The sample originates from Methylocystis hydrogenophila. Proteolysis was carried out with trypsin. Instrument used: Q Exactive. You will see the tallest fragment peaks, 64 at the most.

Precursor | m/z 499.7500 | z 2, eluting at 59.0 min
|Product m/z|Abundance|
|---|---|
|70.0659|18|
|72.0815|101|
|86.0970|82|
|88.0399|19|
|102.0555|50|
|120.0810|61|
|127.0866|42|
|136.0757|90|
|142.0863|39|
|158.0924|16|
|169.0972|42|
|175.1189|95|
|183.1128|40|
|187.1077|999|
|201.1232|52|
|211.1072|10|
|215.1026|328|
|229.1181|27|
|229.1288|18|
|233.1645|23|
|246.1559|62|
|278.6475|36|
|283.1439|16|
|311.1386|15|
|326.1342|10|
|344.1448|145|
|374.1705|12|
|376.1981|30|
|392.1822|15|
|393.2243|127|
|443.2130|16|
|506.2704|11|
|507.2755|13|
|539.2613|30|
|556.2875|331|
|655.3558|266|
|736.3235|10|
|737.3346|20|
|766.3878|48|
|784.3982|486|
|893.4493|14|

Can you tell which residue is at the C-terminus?
Arginine, symbol R.

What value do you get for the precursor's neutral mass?
Taking the proton mass 1.00728 off the m/z and then multiplying by 2 gives 997.485 Da.

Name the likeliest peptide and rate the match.
DVEVYFAR
Conf.: 99%

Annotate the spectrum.
y(1)	175.12
y(2)	246.16
y(3)	393.22
y(4)	556.29
y(4)++	278.65
y(5)	655.36
y(6)	784.40
b(2)	215.10
b(3)	344.14
b(4)	443.21
y(1)-NH3	158.09
y(2)-NH3	229.13
y(3)-NH3	376.20
y(4)-NH3	539.26
y(6)-H2O	766.39
b(3)-H2O	326.13
a(1)	88.04
a(2)	187.11
internal VE-CO	201.12
internal VE-H2O	211.11
internal VE	229.12
internal YF-CO	283.14
internal YF	311.14
internal EVY-H2O	374.17
internal EVY	392.18
immonium V	72.08
immonium E	102.06
immonium F	120.08
immonium Y	136.08

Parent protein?
Small ribosomal subunit protein uS9 (rpsI, A0A9W6LRS1, Methylocystis echinoides), residues 62 to 69; it is shared, with other genes numbering 1.

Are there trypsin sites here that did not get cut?
No missed sites.